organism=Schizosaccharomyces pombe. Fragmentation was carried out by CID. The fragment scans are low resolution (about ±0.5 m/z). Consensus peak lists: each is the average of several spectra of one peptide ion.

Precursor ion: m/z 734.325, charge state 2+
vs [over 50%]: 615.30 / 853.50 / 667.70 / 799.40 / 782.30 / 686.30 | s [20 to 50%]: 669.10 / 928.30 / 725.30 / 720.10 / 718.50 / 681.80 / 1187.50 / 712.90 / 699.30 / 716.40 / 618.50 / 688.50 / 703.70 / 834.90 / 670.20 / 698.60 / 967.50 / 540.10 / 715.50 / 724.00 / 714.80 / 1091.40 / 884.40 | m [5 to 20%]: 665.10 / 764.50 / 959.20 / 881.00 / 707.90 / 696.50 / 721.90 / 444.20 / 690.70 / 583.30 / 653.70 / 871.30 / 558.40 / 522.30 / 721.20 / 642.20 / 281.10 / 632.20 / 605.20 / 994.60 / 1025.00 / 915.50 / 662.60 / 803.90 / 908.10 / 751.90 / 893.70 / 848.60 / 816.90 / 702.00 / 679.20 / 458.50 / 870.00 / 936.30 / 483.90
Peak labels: 281.10 y(2) +FD, 444.20 y(3) +Y, 558.40 y(5) +GG, 615.30 y(6) +G, 686.30 y(7) +A, 799.40 y(8) +L, 928.30 y(9) +E, 1091.40 y(10) +Y, 540.10 b(5), 669.10 b(6) +E, 782.30 b(7) +L, 853.50 b(8) +A, 967.50 b(10) +GG, 1187.50 b(12) +GY, 522.30 b(5)-H2O, 764.50 b(7)-H2O, 725.30 p-H2O 2+, 670.20 b(6) M+1
Peptide call: AGFTYELAGGGYFD
ID confidence: 99%
Mods: none; Calculated monoisotopic mass: 1466.6354 Da; Protein match: Fatty acid synthase subunit beta (fas1, Q9UUG0); Protein positions: 603-616; Stretches of unproven order: A1-T4, F13-D14